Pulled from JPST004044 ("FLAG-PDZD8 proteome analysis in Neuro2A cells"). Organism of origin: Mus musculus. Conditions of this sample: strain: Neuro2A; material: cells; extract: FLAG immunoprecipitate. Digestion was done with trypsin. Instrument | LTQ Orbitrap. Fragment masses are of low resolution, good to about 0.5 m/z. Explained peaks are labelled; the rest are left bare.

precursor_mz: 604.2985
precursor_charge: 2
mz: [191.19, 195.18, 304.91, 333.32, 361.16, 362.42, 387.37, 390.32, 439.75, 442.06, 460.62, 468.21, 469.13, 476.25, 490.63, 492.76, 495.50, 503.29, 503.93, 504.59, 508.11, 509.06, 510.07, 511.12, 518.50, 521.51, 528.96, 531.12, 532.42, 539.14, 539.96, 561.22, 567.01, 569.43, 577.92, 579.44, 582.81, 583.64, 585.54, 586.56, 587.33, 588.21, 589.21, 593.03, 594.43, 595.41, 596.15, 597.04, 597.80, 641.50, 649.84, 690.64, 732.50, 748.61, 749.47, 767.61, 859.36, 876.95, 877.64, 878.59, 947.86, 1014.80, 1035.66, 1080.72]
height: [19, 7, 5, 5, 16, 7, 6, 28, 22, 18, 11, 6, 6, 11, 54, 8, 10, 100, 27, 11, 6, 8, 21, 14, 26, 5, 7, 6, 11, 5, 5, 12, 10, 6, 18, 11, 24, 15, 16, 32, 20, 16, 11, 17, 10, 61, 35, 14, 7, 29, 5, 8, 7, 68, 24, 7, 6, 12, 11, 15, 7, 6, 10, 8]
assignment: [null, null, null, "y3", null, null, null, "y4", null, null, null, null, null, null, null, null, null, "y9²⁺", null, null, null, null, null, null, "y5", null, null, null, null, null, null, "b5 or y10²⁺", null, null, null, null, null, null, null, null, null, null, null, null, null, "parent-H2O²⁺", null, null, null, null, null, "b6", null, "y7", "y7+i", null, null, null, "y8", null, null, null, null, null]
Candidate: SDKETEKGASR
Assignment confidence: 0.99
Formula: C47H82N16O21; Theoretical neutral mass: 1206.5840 Da; Mass error: -1.3 ppm; Explained intensity: 33%; Bond coverage: 6 of 10; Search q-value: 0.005; Source protein: Cytoskeleton-associated protein 5 (Ckap5, A2AGT5); Protein's organism: Mus musculus